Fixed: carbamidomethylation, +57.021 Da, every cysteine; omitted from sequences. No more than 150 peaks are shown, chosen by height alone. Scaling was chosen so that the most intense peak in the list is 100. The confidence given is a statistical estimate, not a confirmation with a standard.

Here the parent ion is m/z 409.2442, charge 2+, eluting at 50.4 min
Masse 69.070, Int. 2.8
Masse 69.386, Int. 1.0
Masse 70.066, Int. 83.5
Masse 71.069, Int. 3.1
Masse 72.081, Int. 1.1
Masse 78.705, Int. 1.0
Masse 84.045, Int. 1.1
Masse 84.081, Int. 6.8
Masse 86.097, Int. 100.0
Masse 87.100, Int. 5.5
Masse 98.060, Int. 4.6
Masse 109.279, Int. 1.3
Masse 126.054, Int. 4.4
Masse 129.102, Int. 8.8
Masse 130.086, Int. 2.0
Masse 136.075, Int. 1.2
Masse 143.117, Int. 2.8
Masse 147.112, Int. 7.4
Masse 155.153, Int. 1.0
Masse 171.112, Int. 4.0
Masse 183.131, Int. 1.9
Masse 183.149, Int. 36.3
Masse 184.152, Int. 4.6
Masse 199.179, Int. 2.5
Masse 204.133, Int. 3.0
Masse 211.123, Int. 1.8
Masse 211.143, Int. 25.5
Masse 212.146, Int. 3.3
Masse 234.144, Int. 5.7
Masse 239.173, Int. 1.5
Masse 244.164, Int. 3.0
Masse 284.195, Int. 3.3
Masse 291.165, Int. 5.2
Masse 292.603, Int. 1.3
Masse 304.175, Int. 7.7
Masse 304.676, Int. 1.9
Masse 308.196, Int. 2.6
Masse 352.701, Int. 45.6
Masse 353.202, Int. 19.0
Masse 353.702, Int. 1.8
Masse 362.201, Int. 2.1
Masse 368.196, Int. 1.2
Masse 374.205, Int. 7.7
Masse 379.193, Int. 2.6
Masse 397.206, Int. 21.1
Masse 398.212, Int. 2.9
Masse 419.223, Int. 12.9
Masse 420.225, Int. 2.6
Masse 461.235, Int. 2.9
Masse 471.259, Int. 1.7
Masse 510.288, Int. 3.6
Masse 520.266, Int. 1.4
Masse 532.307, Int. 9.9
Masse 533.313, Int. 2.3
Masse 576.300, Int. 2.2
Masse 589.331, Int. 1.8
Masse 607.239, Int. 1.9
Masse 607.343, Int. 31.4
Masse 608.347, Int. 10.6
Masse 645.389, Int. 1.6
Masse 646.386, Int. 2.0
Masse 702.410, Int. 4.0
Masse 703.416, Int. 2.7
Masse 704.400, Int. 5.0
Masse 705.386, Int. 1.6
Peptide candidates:
1. LPPIYSK | almost certain
Modifications: none
Molecular formula: C40H64N8O10
Monoisotopic mass: 816.4745 Da
Share of listed intensity explained: 83%
Backbone bonds with an ion: 6 of 6
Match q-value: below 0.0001
Source protein: acetyl-CoA C-acetyltransferase (BATR1942_10390, A0ABM5LYN8)
Protein positions: 232-238
Species: Bacillus atrophaeus
Neutral mass: 816.474 Da
Fragment ions:
m/z 70.07: P immonium
m/z 71.07: P immonium isotope
m/z 84.08: K-NH3 immonium
m/z 86.10: L/I immonium
m/z 87.10: L/I immonium isotope
m/z 129.10: y1-H2O
m/z 130.09: y1-NH3
m/z 136.08: Y immonium
m/z 147.11: y1
m/z 183.15: a2
m/z 184.15: a2 isotope
m/z 211.14: b2
m/z 212.15: b2 isotope
m/z 234.14: y2
m/z 304.18: y5^2+
m/z 304.68: y5^2+ isotope
m/z 308.20: b3
m/z 352.70: y6^2+
m/z 353.20: y6^2+ isotope
m/z 353.70: y6^2+ 2nd isotope
m/z 374.21: internal PIY
m/z 379.19: y3-H2O
m/z 397.21: y3
m/z 398.21: y3 isotope
m/z 461.24: internal PIYS
m/z 471.26: internal PPIY
m/z 510.29: y4
m/z 589.33: y5-H2O
m/z 607.34: y5
m/z 608.35: y5 isotope
m/z 704.40: y6
Likely also present: IGIIGASGK/2 at m/z 408.25, with b2 171.11, y2 204.13, b3 284.20, y3 291.17, y4 362.20, y5 419.22, y6 532.31, y7 645.39, y8 702.41

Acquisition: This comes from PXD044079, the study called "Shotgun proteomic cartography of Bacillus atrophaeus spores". The sample material stems from Bacillus atrophaeus ATCC 9372. Proteins were digested with trypsin. The mass spectrometer used for acquisition was Q Exactive HF.